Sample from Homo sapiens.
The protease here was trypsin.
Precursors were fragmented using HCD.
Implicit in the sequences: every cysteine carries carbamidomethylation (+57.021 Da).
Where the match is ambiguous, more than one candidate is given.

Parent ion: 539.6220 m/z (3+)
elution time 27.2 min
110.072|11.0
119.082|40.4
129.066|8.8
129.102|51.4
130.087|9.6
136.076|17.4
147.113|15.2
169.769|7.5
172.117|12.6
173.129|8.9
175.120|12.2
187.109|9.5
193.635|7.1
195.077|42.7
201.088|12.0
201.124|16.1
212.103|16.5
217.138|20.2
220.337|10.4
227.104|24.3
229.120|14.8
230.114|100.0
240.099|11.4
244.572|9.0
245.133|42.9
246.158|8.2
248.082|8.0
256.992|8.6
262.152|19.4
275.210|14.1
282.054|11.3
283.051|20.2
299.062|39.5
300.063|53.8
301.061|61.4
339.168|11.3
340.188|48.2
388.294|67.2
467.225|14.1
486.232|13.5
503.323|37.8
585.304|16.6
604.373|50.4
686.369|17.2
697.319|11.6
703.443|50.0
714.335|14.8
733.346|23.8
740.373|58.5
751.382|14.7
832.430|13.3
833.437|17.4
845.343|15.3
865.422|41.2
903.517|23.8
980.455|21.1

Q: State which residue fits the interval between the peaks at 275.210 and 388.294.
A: The gap is 113.084, which matches leucine or isoleucine (L/I), residue mass 113.084.

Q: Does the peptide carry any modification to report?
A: Yes. Modification list: deamidation on N11.

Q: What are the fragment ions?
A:
147.113 y1 +K
275.210 y2 +K
388.294 y3 +I
503.323 y4 +N(deam)
604.373 y5 +T
703.443 y6 +V
903.517 y8 +AE
230.114 b2 +TQ
486.232 b4 +QQ
585.304 b5 +V
714.335 b6 +E
129.102 y1-H2O
130.087 y1-NH3
212.103 b2-H2O
697.319 b6-NH3

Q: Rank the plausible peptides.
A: TQQQVEAEVTN(deam)IKK
Confidence: almost certain, 99%

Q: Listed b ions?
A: b2, b4, b5 and b6.

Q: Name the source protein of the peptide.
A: COP9 signalosome complex subunit 7b (COPS7B, Q9H9Q2), residues 205 to 218.